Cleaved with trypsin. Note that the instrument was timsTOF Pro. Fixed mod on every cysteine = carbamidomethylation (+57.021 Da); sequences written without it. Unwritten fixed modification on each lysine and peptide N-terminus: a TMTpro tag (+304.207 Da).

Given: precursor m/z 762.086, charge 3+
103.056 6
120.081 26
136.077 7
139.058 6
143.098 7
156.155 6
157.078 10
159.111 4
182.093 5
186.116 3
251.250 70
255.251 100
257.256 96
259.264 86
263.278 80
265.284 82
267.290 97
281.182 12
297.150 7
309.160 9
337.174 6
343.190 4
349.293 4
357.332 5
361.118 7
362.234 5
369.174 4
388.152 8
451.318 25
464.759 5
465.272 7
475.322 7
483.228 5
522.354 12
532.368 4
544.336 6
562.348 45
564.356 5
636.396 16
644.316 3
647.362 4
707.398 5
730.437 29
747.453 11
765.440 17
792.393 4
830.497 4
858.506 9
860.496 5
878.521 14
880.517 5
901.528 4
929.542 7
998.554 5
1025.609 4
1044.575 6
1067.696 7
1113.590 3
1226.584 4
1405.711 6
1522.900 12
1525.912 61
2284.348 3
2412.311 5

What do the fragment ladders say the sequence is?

Precursor record: m/z 762.086 | charge 3+ | neutral mass 2283.236 Da.

Reading from the C-terminal end, the y series starts at water plus a proton (19.018):
y1 451.318: +432.300 = K(+304.21)
y2 522.354: +71.036 = A
y3 636.396: +114.042 = N
y4 765.440: +129.044 = E
y5 878.521: +113.081 = L/I
Difference between MH+ and the last y ion: 1405.72 = an unresolved gap

The b ladder begins at 1.007 (a proton) and is read from the N-terminus:
b1 362.234: +361.227 = G with the terminal +304.21
b2 475.322: +113.088 = L/I
b3 562.348: +87.026 = S
b5 730.437: +168.089 = a gap (could be A + P, in either order)
b6 858.506: +128.069 = Q
b7 929.542: +71.036 = A
b8 1044.575: +115.033 = D

From b 1044.575, y 878.521 and the neutral mass: 362.15 = an unresolved gap

What the steps support is GLS[168.089 Da]QAD[362.15 Da]LENAK; they leave the rest open. Each L may be isoleucine.

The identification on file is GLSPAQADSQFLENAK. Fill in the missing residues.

PA accounts for the 168.089 gap (calc. 168.090).
SQF accounts for the 362.15 gap (calc. 362.159).
The peptide's calculated mass is 2283.236 Da.

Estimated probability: 99%
What each peak is: imm. F 120.081, b1 362.234, y1 451.318, b2 475.322, y2 522.354, b3-H2O 544.336, b3 562.348, y3 636.396, b5 730.437, y4 765.440, a6 830.497, b6 858.506, y5 878.521, b7 929.542, b8 1044.575, b9-H2O 1113.590